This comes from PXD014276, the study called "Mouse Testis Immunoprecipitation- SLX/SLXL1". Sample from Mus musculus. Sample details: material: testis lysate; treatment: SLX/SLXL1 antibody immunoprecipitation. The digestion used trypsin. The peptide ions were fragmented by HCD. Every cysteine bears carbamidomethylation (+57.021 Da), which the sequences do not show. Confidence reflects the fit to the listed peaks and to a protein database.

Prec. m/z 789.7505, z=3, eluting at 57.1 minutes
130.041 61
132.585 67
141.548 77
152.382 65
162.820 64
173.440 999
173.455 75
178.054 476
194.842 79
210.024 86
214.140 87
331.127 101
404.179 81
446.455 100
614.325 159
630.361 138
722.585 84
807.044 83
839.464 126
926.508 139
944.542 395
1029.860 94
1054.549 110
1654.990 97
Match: SSSSMPTSPKPLLQSPKPSPSAR (prob. 60%)
Measured neutral mass: 2366.230 Da
Annotation: [(331.127, "b4-H2O"), (614.325, "y6"), (839.464, "y8"), (926.508, "y9"), (944.542, "y18(2+)"), (1054.549, "y10")]